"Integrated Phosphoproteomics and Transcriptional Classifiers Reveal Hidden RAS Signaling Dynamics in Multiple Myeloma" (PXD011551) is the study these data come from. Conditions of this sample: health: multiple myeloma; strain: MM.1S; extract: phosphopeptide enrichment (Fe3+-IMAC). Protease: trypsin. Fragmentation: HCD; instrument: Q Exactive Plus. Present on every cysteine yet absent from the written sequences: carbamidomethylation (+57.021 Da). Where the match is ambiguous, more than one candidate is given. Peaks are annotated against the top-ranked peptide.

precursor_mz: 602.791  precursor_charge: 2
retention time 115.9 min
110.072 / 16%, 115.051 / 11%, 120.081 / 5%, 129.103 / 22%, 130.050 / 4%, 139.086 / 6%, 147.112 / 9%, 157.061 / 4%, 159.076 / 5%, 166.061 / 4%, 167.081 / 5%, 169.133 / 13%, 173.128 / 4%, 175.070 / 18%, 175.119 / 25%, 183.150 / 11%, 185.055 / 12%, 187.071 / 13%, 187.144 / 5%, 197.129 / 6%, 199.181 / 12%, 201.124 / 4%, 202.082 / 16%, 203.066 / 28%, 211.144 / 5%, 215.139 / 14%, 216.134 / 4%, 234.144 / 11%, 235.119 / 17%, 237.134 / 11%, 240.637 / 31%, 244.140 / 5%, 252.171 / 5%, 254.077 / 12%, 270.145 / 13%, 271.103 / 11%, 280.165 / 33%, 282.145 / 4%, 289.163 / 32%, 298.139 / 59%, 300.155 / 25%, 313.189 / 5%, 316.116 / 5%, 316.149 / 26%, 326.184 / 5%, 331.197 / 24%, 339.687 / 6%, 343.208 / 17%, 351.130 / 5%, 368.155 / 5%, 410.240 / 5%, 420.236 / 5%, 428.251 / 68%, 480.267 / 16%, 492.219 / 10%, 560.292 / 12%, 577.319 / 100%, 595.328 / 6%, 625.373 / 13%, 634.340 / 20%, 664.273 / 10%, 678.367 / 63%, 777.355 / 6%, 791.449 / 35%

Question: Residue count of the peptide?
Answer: Peptide length = 10 residues.

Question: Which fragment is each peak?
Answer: 175.119 y(1) +R, 203.066 b(2) +DS, 316.149 b(3) +L, 244.140 y(2)-98, 343.208 y(3)-98, 480.267 y(4)-98, 577.319 y(5)-98, 289.163 y(5)-98(2+), 678.367 y(6)-98, 339.687 y(6)-98(2+), 791.449 y(7)-98, 185.055 b(2)-18, 298.139 b(3)-18, 175.070 a(2), 173.128 internal-SL-28, 187.144 internal-IT-28, 197.129 internal-IT-18, 201.124 internal-SL, 215.139 internal-IT, 235.119 internal-PH, 237.134 internal-HV, 110.072 immonium H

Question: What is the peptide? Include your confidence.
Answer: DSLITPHVS[Phospho]R (99%)

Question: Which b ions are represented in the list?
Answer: b2 and b3.

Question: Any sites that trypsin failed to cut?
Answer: None.